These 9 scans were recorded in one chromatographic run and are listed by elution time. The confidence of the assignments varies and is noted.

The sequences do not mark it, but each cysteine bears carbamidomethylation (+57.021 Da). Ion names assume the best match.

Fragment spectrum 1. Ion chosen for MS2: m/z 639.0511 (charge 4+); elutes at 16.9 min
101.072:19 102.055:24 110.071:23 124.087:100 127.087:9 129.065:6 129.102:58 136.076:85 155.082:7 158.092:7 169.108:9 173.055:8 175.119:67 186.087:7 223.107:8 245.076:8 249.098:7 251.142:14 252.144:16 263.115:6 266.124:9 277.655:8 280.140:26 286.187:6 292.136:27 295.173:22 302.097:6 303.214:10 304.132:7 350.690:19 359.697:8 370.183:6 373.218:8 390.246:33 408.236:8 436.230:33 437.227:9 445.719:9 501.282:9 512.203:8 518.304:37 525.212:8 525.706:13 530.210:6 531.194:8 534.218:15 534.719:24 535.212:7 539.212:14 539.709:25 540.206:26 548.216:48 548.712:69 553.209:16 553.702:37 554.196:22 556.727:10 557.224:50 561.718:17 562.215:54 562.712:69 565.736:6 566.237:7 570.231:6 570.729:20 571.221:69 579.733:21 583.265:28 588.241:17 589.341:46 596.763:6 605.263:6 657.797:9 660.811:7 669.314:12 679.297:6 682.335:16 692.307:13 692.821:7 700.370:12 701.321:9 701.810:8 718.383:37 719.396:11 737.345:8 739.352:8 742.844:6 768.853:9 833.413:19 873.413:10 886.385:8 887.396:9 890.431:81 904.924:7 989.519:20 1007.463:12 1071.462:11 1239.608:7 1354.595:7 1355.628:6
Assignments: none made
Proposed sequence: unidentified
Precursor neutral mass: 2552.175 Da

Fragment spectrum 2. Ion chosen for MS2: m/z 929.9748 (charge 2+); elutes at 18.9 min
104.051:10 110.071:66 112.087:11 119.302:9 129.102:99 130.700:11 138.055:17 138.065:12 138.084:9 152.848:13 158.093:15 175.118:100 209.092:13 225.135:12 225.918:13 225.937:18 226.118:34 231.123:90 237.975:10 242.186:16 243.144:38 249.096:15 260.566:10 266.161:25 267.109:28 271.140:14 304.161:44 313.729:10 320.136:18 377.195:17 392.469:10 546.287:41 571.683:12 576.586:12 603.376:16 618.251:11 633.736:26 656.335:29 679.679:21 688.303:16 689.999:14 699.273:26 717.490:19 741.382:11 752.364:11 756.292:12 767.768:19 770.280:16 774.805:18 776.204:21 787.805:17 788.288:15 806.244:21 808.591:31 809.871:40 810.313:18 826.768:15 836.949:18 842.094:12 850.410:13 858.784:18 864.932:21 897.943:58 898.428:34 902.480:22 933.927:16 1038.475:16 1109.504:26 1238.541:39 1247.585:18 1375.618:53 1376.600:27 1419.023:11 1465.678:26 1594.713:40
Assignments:
104.051: Imm-M
110.071: Imm-H
112.087: Imm-R-NH3
158.093: y1-NH3
175.118: y1
242.186: b2
304.161: y2
546.287: y4
603.376: b5-H2O
688.303: y11(2+)
752.364: y12(2+)
1038.475: y8
1109.504: y9
1238.541: y10
1375.618: y11
Proposed sequence: LKNKHEAM(diox)ITDLEER (0.85)
PTMs: dioxidation on M8
Molecular formula: C77H131N23O28S
Precursor mass error: +5.2 ppm
From protein: Myosin-9 (Myh9, Q8VDD5)
Precursor neutral mass: 1857.935 Da

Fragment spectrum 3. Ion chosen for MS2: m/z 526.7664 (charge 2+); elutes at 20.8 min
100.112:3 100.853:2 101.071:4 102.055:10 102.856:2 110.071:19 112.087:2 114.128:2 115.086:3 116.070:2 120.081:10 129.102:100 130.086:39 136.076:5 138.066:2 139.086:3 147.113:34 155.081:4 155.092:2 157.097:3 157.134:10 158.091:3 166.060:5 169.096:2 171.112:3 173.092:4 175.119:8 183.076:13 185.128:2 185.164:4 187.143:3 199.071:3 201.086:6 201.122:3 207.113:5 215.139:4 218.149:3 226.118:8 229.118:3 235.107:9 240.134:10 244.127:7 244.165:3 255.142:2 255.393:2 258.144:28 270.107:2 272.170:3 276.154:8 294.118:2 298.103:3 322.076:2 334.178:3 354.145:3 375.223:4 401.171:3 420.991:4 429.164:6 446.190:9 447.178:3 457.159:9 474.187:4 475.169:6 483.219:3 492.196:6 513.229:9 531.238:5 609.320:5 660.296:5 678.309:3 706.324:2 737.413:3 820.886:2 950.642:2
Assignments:
102.055: Imm-E
120.081: Imm-F
129.102: y1-H2O
130.086: y1-NH3
147.113: y1
173.092: a2
183.076: b2-H2O
201.086: b2
258.144: y2-H2O
276.154: y2
298.103: b3-H2O
375.223: y3
513.229: b5-H2O
531.238: b5
609.320: y5
660.296: b6-H2O
678.309: b6
737.413: y6
Proposed sequence: (fo)-ATDKSFVEK (0.90)
PTMs: formylation on the N-terminus
Molecular formula: C46H73N11O17
Precursor mass error: -0.3 ppm
Precursor neutral mass: 1051.518 Da

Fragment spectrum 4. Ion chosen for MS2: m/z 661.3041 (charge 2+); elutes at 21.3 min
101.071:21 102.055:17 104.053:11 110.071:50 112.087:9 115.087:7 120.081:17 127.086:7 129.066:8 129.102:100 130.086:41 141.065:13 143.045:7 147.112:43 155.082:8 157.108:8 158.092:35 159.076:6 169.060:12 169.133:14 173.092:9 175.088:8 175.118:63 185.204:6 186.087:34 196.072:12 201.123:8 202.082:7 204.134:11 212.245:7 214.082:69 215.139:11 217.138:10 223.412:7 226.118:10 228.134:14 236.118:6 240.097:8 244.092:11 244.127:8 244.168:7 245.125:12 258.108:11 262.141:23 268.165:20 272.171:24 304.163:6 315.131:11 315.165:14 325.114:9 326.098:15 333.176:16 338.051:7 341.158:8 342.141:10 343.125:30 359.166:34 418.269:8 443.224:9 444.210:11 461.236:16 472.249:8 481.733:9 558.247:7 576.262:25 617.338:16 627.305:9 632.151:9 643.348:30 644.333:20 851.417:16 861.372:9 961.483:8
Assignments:
101.071: Imm-Q
102.055: Imm-E
120.081: Imm-F
129.102: y1-H2O
130.086: y1-NH3
143.045: b1
147.112: y1
186.087: a2
196.072: b2-H2O
214.082: b2
244.127: y2-H2O
262.141: y2
315.131: a3
315.165: y3-H2O
325.114: b3-H2O
326.098: b3-NH3
333.176: y3
343.125: b3
443.224: y4-H2O
444.210: y4-NH3
461.236: y4
481.733: y8-NH3(2+)
558.247: y5-H2O
576.262: y5
851.417: y7
861.372: b7
961.483: y8-H2O
Proposed sequence: (fo)-NAEQFKDQADK (0.85)
PTMs: formylation on the N-terminus
Molecular formula: C55H84N16O22
Precursor mass error: -0.7 ppm
From protein: Myosin-9 (Myh9, Q8VDD5)
Precursor neutral mass: 1320.594 Da

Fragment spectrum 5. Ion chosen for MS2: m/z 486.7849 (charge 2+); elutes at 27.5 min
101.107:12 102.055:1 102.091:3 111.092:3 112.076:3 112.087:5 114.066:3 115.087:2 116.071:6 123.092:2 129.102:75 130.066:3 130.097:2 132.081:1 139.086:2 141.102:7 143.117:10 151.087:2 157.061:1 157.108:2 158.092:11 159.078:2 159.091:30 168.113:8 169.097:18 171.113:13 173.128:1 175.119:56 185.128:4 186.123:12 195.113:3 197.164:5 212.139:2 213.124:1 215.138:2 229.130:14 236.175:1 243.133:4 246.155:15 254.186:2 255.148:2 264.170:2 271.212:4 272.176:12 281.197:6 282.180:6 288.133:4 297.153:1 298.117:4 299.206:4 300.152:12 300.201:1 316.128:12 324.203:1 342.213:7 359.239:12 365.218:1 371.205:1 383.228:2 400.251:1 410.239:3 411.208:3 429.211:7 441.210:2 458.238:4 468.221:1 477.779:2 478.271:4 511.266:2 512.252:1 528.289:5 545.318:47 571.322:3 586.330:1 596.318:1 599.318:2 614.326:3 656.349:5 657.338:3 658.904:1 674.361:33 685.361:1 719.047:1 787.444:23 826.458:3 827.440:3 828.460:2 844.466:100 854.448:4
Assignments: none made
Proposed sequence: unidentified
Precursor neutral mass: 971.555 Da

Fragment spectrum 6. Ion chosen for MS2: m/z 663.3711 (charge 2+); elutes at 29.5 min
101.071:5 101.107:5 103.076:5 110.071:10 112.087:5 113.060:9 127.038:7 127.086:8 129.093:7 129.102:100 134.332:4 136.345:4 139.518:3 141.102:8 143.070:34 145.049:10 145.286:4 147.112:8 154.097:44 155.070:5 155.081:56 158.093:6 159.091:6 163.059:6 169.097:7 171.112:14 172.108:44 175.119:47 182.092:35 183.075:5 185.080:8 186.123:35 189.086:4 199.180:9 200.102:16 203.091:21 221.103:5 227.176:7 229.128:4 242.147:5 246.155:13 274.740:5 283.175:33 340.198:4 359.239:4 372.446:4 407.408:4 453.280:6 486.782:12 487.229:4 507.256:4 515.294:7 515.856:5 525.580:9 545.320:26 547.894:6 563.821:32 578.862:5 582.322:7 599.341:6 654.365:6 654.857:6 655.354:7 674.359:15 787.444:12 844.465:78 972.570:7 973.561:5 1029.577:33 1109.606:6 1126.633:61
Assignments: none made
Proposed sequence: unidentified
Precursor neutral mass: 1324.728 Da

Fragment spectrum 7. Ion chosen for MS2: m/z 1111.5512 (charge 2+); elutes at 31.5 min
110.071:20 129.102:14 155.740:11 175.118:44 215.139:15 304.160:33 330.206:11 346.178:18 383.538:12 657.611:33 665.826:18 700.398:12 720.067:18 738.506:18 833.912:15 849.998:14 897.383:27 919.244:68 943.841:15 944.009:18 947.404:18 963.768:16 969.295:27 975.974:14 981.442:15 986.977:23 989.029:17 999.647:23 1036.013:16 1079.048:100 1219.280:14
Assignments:
175.118: y1
215.139: b2
304.160: y2
346.178: b3
700.398: b6
1079.048: precursor-CH4SO(2+)
Proposed sequence: TLMLQIAKQEM(ox)EREAEER isolated at M+1 (0.85)
PTMs: oxidation on M11
Molecular formula: C91H157N27O33S2
From protein: Troponin I, cardiac muscle (Tnni3, P48787)
Precursor neutral mass: 2221.088 Da (M+1 peak)

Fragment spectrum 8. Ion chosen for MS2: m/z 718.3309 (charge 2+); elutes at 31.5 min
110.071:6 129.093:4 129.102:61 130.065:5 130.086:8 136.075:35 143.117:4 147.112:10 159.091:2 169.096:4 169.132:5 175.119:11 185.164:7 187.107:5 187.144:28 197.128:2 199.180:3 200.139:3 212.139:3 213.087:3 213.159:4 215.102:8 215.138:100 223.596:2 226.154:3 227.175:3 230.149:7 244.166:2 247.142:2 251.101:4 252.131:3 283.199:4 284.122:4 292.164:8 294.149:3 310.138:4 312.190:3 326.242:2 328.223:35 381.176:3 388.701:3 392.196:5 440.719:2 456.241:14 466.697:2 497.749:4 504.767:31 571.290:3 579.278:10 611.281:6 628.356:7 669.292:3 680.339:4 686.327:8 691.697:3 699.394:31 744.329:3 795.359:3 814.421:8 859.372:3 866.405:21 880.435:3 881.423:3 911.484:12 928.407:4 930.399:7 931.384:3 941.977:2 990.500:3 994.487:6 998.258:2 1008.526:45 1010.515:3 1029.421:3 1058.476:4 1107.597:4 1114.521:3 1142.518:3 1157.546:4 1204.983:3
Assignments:
129.102: y1-H2O
130.086: y1-NH3
136.075: Imm-Y
147.112: y1
159.091: Imm-W
187.107: a2
215.102: b2
230.149: y2-CH4SO
294.149: y2
579.278: y9-CH4SO(2+)
611.281: y9(2+)
680.339: y5-CH4SO
686.327: precursor-CH4SO(2+)
744.329: y5
795.359: y6-CH4SO
859.372: y6
866.405: y7-CH4SO
930.399: y7
994.487: y8-CH4SO
1029.421: b8
1058.476: y8
1114.521: a9
1142.518: b9
Proposed sequence: VDYKADEWLM(ox)K, carrying a sodium ion in place of a proton (+21.982 Da) at an undetermined site (0.40)
Precursor neutral mass: 1434.647 Da

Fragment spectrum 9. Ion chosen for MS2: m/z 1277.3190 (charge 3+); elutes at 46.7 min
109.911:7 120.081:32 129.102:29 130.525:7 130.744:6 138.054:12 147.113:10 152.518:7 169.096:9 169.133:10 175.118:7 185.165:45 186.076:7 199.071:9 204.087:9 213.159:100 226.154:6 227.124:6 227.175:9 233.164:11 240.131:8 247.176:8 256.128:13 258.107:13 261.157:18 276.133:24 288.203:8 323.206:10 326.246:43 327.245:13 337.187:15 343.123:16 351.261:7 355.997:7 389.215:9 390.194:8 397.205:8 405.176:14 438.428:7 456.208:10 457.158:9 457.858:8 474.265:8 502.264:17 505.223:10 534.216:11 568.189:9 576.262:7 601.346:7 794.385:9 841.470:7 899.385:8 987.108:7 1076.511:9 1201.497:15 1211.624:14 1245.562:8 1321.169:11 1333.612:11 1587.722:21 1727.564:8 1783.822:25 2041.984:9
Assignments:
120.081: Imm-F
129.102: y1-H2O
147.113: y1
185.165: a2
213.159: b2
256.128: internal-PAS
258.107: internal-AEG
261.157: y2
326.246: b3
389.215: internal-IFQ
390.194: y3
405.176: internal-FQE
456.208: internal-PSAAE
502.264: internal-PASVF
505.223: y4
534.216: internal-FQEE
576.262: y5
794.385: y15(2+)
1321.169: y25(2+)
1587.722: y15
Proposed sequence: VLIFQEESEIPASVFVKEPVPSAAEGKEELADENK isolated at M+1 (0.75); or VLIFQ(deam)EESEIPASVFVKEPVPSAAEGKEELADENK (0.15)
Deamidation and a 13C precursor both add about 1 Da.
From protein: Caveolae-associated protein 2 (Cavin2, Q63918)
Precursor neutral mass: 3828.935 Da (M+1 peak)

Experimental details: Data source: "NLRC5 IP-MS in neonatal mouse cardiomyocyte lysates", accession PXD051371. The sample originates from Mus musculus. Neonatal mouse cardiomyocyte lysates were immunoprecipitated with an anti-NLRC5 antibody or control IgG to identify NLRC5-interacting proteins. Runs appear to come from two cell conditions, likely a negative control and NLRC5 overexpression. Digestion enzyme: trypsin. The peptide ions were fragmented by HCD; the mass spectrometer was Q Exactive HF.